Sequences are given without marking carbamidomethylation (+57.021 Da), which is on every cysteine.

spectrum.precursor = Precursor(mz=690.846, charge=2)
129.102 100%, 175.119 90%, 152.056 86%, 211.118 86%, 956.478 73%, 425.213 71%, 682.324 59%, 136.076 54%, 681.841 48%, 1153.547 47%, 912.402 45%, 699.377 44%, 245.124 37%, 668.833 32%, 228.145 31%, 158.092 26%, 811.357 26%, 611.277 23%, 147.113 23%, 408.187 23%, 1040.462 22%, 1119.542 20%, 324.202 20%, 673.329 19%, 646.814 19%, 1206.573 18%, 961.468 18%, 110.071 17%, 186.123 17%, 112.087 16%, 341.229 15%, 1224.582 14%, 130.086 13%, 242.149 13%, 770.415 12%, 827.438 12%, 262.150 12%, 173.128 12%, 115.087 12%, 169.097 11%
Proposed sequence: ARLQTEAGEYSR
Estimated probability: 99%
Chemical formula: C57H93N19O21 | Calculated monoisotopic mass: 1379.6793 Da | Explained intensity: 68% | Protein match: Myosin-8 (MYH8, P13535) | Precursor neutral mass: 1379.677 Da | Residues whose order the peaks leave open: A1-R2
Matched peaks:
| m/z | ion |
|---|---|
| 175.119 | y1 |
| 211.118 | b2-NH3 |
| 956.478 | b9 |
| 425.213 | y3 |
| 136.076 | Y immonium |
| 681.841 | parent-H2O^2 |
| 1153.547 | y10 |
| 912.402 | y8 |
| 699.377 | b6 |
| 245.124 | y2-NH3 |
| 228.145 | b2 |
| 158.092 | y1-NH3 |
| 811.357 | y7 |
| 611.277 | y5 |
| 408.187 | y3-NH3 |
| 1040.462 | y9 |
| 1119.542 | b10 |
| 324.202 | b3-NH3 |
| 646.814 | y11-NH3^2 |
| 1206.573 | b11 |
| 112.087 | R-NH3 immonium |
| 341.229 | b3 |
| 242.149 | internal LQ |
| 770.415 | b7 |
| 827.438 | b8 |
| 262.150 | y2 |

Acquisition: Species sampled: Homo sapiens. Sample conditions: method: strong cation exchange fractionation; extract: strong cation exchange peptide fraction; fraction: SCX fraction 5. The proteins had been digested by trypsin. Fragment ions were generated by HCD.